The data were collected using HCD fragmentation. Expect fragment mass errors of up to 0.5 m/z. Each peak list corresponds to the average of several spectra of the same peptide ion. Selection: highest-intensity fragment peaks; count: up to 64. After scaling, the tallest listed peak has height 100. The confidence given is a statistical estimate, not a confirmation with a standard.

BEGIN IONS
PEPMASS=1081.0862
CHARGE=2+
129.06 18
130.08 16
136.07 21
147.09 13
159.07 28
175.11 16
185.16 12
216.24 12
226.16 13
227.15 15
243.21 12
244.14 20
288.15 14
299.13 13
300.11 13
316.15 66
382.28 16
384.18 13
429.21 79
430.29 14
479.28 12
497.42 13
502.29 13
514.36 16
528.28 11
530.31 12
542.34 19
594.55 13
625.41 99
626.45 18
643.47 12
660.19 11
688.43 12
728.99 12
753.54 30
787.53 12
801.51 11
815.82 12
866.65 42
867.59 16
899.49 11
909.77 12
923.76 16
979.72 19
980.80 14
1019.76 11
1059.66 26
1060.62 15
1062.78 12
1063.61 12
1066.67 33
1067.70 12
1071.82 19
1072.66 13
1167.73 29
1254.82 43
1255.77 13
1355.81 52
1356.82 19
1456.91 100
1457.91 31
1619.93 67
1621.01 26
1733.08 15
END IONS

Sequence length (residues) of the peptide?
It contains 18 residues.

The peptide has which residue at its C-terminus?
K, lysine.

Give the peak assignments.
{"y13+": 1456.91, "y5+": 625.41, "b3+": 429.21, "y14+": 1619.93, "b2+": 316.15, "y12+": 1355.81, "y11+": 1254.82, "y7+": 866.65, "y9+": 1066.67, "y13+ isotope": 1457.91, "y6+": 753.54, "y10+": 1167.73, "y14+ isotope": 1621.01, "Y immonium": 136.07, "y2+": 244.14, "y12+ isotope": 1356.82, "b4+": 542.34, "y8+": 979.72, "y5+ isotope": 626.45, "y1-H2O+": 129.06, "y3-H2O+": 382.28, "y7+ isotope": 867.59, "y16++": 923.76, "a4+": 514.36, "y15+": 1733.08, "y2-NH3+": 227.15, "y8+ isotope": 980.80, "b3+ isotope": 430.29, "a2+": 288.15, "y11+ isotope": 1255.77, "y2-H2O+": 226.16, "b2-NH3+": 299.13, "y1+": 147.09, "y9+ isotope": 1067.70, "y13++": 728.99, "b5-NH3+": 688.43, "y4+": 528.28, "y14-H2O++": 801.51}

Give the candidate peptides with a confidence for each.
WELLYTTSTSILQPQRPK, 99%

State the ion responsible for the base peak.
m/z 1456.91: y13+, the last 13 residues (TTSTSILQPQRPK), charge 1+.

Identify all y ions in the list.
y1, y2, y4, y5, y6, y7, y8, y9, y10, y11, y12, y13, y14, y15 and y16.

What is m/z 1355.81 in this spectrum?
The peak at m/z 1355.81 comes from y12+, that is, the last 12 residues (TSTSILQPQRPK), charge 1+.